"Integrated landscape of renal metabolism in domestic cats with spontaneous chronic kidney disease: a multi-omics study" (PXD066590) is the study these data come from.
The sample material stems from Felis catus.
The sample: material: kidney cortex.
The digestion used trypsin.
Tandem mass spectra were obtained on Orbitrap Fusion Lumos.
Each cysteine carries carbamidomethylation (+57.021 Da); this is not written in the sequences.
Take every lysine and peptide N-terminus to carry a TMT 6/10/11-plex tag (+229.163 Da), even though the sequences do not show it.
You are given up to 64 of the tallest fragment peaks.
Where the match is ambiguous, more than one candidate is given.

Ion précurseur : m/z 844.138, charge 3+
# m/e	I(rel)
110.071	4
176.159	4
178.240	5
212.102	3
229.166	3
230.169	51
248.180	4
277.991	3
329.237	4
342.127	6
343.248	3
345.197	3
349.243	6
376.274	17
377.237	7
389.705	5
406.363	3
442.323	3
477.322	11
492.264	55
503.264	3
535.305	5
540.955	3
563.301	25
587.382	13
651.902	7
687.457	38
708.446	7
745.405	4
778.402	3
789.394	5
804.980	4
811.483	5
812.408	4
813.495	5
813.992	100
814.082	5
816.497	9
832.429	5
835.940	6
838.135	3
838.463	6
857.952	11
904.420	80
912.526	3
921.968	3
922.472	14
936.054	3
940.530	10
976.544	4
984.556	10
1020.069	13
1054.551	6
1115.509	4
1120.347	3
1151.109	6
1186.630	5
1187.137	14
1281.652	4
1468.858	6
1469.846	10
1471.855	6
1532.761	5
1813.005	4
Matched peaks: int. PN at 212.102 | intact tag at 230.169 | int. PED at 342.127 | a1 at 349.243 | y1 at 376.274 | b1 at 377.237 | y2 at 477.322 | b2 at 492.264 | a3 at 535.305 | b3 at 563.301 | y6^2+ at 587.382 | y7^2+ at 651.902 | y4 at 687.457 | y8^2+ at 708.446 | b5 at 789.394 | y10-18^2+ at 804.980 | int. PNLEK at 811.483 | y10^2+ at 813.992 | y5 at 816.497 | p-18^3+ at 838.135 | p-17^3+ at 838.463 | b11^2+ at 857.952 | b6 at 904.420 | b12^2+ at 922.472 | int. PNLEKE at 940.530 | y13^2+ at 984.556 | y14^2+ at 1020.069 | b8 at 1115.509
Top candidate: FDAPEDPNLEKEPLTK
Reliability: secure
Modifications: only the fixed ones
Formula: C106[13C]12H187N22[15N]3O35
Share of listed intensity explained: 76%
Source protein: Succinate dehydrogenase assembly factor 4, mitochondrial (SDHAF4, A0ABI7XTY1)
Order taken from the database: P4-E5, P7-N8, P13-L14